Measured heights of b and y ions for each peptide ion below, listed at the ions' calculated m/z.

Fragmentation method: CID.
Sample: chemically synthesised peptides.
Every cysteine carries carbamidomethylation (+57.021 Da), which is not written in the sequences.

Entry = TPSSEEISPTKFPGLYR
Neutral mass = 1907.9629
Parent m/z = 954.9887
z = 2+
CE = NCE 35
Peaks
286.140 9 [b3]
338.182 21 [y2]
373.172 11 [b4]
451.266 14 [y3]
491.279 5 [y8(2+)]
502.214 46 [b5]
508.288 42 [y4]
539.806 13 [y9(2+)]
579.288 18 [b11(2+)]
583.322 41 [y10(2+)]
605.341 620 [y5]
631.257 149 [b6]
639.864 21 [y11(2+)]
652.822 5 [b12(2+)]
701.348 23 [b13(2+)]
704.385 87 [y12(2+)]
729.859 14 [b14(2+)]
744.341 125 [b7]
752.409 434 [y6]
768.906 32 [y13(2+)]
786.401 18 [b15(2+)]
812.422 256 [y14(2+)]
831.373 118 [b8]
855.938 540 [y15(2+)]
867.933 15 [b16(2+)]
880.504 85 [y7]
904.465 222 [y16(2+)]
928.426 41 [b9]
981.552 43 [y8]
1029.474 24 [b10]
1078.604 912 [y9]
1157.568 77 [b11]
1165.636 1000 [y10]
1278.720 292 [y11]
1304.637 189 [b12]
1401.690 8 [b13]
1407.763 137 [y12]
1458.711 6 [b14]
1536.806 39 [y13]
1571.795 20 [b15]
1623.838 34 [y14]
1710.870 32 [y15]
1734.859 34 [b16]
1807.922 1 [y16]
END

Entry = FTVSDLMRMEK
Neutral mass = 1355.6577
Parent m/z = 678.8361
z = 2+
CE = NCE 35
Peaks
249.123 155 [b2]
276.155 35 [y2]
348.192 23 [b3]
404.214 96 [y6(2+)]
407.196 133 [y3]
435.224 67 [b4]
461.728 48 [y7(2+)]
475.742 52 [b8(2+)]
505.244 325 [y8(2+)]
541.262 21 [b9(2+)]
550.251 174 [b5]
554.778 1000 [y9(2+)]
563.297 312 [y4]
605.302 575 [y10(2+)]
605.783 575 [b10(2+)]
663.335 96 [b6]
694.337 347 [y5]
794.375 70 [b7]
807.422 734 [y6]
922.448 439 [y7]
950.476 230 [b8]
1009.481 999 [y8]
1081.517 195 [b9]
1108.549 432 [y9]
1209.597 107 [y10]
1210.559 581 [b10]
END

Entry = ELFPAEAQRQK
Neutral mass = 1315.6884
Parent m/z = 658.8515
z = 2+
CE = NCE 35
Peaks
243.134 98 [b2]
275.171 8 [y2]
315.688 10 [y5(2+)]
380.209 12 [y6(2+)]
390.202 26 [b3]
415.728 34 [y7(2+)]
431.272 54 [y3]
464.254 1000 [y8(2+)]
487.255 7 [b4]
537.788 660 [y9(2+)]
558.292 18 [b5]
559.331 71 [y4]
585.799 7 [b10(2+)]
594.330 126 [y10(2+)]
630.368 176 [y5]
687.335 28 [b6]
758.372 8 [b7]
759.411 115 [y6]
830.448 65 [y7]
886.430 8 [b8]
927.501 604 [y8]
1042.532 30 [b9]
1074.569 48 [y9]
1170.590 31 [b10]
END

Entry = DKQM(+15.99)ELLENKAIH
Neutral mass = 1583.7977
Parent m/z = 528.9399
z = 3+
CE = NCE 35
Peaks
156.077 224 [y1]
234.650 9 [y4(2+)]
244.129 108 [b2]
260.115 8 [b4(2+)]
269.161 55 [y2]
291.672 283 [y5(2+)]
324.637 38 [b5(2+)]
340.198 155 [y3]
356.193 82 [y6(2+)]
372.188 116 [b3]
381.179 88 [b6(2+)]
412.735 205 [y7(2+)]
437.721 41 [b7(2+)]
468.293 131 [y4]
469.277 453 [y8(2+)]
502.242 1000 [b8(2+)]
519.223 137 [b4]
559.263 12 [b9(2+)]
582.336 331 [y5]
607.316 151 [y10(2+)]
623.311 55 [b10(2+)]
648.266 264 [b5]
658.829 251 [b11(2+)]
671.345 566 [y11(2+)]
711.378 435 [y6]
715.371 769 [b12(2+)]
735.393 9 [y12(2+)]
761.350 269 [b6]
824.462 190 [y7]
874.434 163 [b7]
937.547 24 [y8]
1003.477 82 [b8]
1066.589 14 [y9]
1117.519 22 [b9]
1213.625 1 [y10]
1245.614 2 [b10]
1316.651 1 [b11]
END

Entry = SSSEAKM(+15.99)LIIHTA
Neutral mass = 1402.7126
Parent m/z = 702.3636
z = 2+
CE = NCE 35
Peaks
262.103 4 [b3]
328.162 238 [y3]
334.211 14 [y6(2+)]
369.160 9 [b7(2+)]
391.146 33 [b4]
441.246 144 [y4]
462.183 71 [b5]
471.776 19 [y8(2+)]
482.244 28 [b9(2+)]
507.294 60 [y9(2+)]
554.330 128 [y5]
571.816 93 [y10(2+)]
590.278 62 [b6]
607.316 1000 [b11(2+)]
615.332 190 [y11(2+)]
657.840 990 [b12(2+)]
658.848 252 [y12(2+)]
667.414 109 [y6]
737.313 35 [b7]
814.449 118 [y7]
850.398 124 [b8]
942.544 92 [y8]
963.482 406 [b9]
1013.581 130 [y9]
1076.566 651 [b10]
1142.624 11 [y10]
1213.625 24 [b11]
1229.656 6 [y11]
1316.688 1 [y12]
END

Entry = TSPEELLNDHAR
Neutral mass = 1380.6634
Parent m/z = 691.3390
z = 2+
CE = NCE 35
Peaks
246.156 9 [y2]
286.140 1 [b3]
363.188 1 [y6(2+)]
383.215 42 [y3]
415.182 3 [b4]
419.730 2 [y7(2+)]
484.251 11 [y8(2+)]
498.242 37 [y4]
544.225 13 [b5]
548.773 3 [y9(2+)]
568.765 2 [b10(2+)]
597.299 1000 [y10(2+)]
604.283 4 [b11(2+)]
612.285 98 [y5]
640.815 38 [y11(2+)]
657.309 19 [b6]
725.369 103 [y6]
770.393 12 [b7]
838.453 66 [y7]
884.436 6 [b8]
967.496 48 [y8]
999.463 11 [b9]
1096.538 11 [y9]
1136.522 14 [b10]
1193.591 37 [y10]
1207.559 15 [b11]
END

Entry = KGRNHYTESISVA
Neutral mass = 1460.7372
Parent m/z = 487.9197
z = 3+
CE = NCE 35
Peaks
186.124 1 [b2]
189.123 23 [y2]
276.155 9 [y3]
297.167 2 [b5(2+)]
342.225 1 [b3]
378.699 1 [b6(2+)]
389.239 5 [y4]
429.222 9 [b7(2+)]
456.268 4 [b4]
476.271 77 [y5]
493.744 2 [b8(2+)]
503.746 1 [y9(2+)]
537.260 12 [b9(2+)]
593.802 71 [b10(2+)]
605.314 2 [y6]
637.318 261 [b11(2+)]
667.328 15 [y12(2+)]
686.852 1000 [b12(2+)]
706.362 1 [y7]
756.390 1 [b6]
857.438 1 [b7]
869.425 1 [y8]
986.480 1 [b8]
1276.628 1 [y11]
END

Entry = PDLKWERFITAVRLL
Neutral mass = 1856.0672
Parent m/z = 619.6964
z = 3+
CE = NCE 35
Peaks
201.147 3 [y3(2+)]
213.087 89 [b2]
245.186 11 [y2]
286.200 2 [y5(2+)]
326.171 54 [b3]
336.724 10 [y6(2+)]
385.198 6 [b6(2+)]
393.266 4 [y7(2+)]
401.287 11 [y3]
454.266 41 [b4]
463.248 43 [b7(2+)]
500.355 42 [y4]
536.782 35 [b8(2+)]
571.393 75 [y5]
593.324 137 [b9(2+)]
609.372 52 [y10(2+)]
640.345 13 [b5]
643.848 37 [b10(2+)]
672.440 219 [y6]
679.367 24 [b11(2+)]
702.411 1000 [y11(2+)]
728.901 7 [b12(2+)]
766.459 354 [y12(2+)]
769.388 15 [b6]
785.524 30 [y7]
823.001 613 [y13(2+)]
863.494 27 [b14(2+)]
880.515 183 [y14(2+)]
925.489 6 [b7]
932.593 24 [y8]
1072.557 6 [b8]
1088.694 7 [y9]
1185.641 4 [b9]
1403.816 1 [y11]
END

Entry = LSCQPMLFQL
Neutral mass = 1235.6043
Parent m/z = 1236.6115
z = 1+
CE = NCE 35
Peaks
361.154 5 [b3]
407.229 11 [y3]
489.213 107 [b4]
520.313 25 [y4]
586.265 40 [b5]
651.353 6 [y5]
717.306 143 [b6]
748.406 892 [y6]
830.390 524 [b7]
876.465 90 [y7]
977.458 1000 [b8]
1036.495 81 [y8]
1105.517 964 [b9]
1123.527 41 [y9]
END

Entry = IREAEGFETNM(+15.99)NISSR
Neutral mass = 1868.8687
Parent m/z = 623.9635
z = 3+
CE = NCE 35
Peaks
175.095 2 [y3(2+)]
175.119 2 [y1]
200.121 6 [b3(2+)]
262.151 140 [y2]
270.192 22 [b2]
288.659 25 [y5(2+)]
300.161 4 [b5(2+)]
328.672 3 [b6(2+)]
349.183 801 [y3]
362.176 57 [y6(2+)]
399.235 22 [b3]
402.206 60 [b7(2+)]
419.198 121 [y7(2+)]
462.267 185 [y4]
466.727 193 [b8(2+)]
469.722 290 [y8(2+)]
470.272 253 [b4]
517.251 277 [b9(2+)]
534.243 118 [y9(2+)]
574.273 182 [b10(2+)]
576.310 353 [y5]
599.315 177 [b5]
607.777 46 [y10(2+)]
636.288 43 [y11(2+)]
647.790 149 [b11(2+)]
656.336 75 [b6]
700.809 43 [y12(2+)]
704.812 218 [b12(2+)]
723.345 219 [y6]
736.328 14 [y13(2+)]
761.354 1000 [b13(2+)]
800.849 17 [y14(2+)]
803.405 231 [b7]
804.870 178 [b14(2+)]
837.388 214 [y7]
848.386 87 [b15(2+)]
932.447 383 [b8]
938.436 162 [y8]
1033.495 89 [b9]
1067.479 73 [y9]
1147.538 25 [b10]
1271.568 2 [y11]
1294.573 3 [b11]
END